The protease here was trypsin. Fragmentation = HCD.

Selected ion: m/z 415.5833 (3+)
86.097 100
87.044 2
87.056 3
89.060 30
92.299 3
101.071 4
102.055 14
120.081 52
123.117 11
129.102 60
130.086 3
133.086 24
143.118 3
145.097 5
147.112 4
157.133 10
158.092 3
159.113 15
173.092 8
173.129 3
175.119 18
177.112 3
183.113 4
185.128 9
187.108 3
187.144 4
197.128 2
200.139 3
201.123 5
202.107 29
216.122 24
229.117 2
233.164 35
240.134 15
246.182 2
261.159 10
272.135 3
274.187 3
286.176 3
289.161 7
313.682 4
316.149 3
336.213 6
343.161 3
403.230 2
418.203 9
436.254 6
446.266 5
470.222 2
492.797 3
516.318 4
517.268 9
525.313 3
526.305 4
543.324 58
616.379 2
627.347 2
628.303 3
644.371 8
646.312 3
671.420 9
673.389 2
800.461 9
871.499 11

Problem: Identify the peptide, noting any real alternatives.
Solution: LFIAEKPSLAR, probability 0.99

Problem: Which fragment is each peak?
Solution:
* 175.119 = y(1)
* 543.324 = y(5)
* 671.420 = y(6)
* 336.213 = y(6)++
* 800.461 = y(7)
* 871.499 = y(8)
* 436.254 = y(8)++
* 492.797 = y(9)++
* 261.159 = b(2)
* 158.092 = y(1)-NH3
* 525.313 = y(5)-H2O
* 233.164 = a(2)
* 157.133 = IA-CO internal
* 173.129 = SL-CO internal
* 183.113 = SL-H2O internal
* 185.128 = IA internal
* 201.123 = SL internal
* 86.097 = L/I immonium
* 102.055 = E immonium
* 120.081 = F immonium

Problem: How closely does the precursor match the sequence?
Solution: Using the theoretical m/z of 415.5836, one obtains an error of -0.6 ppm.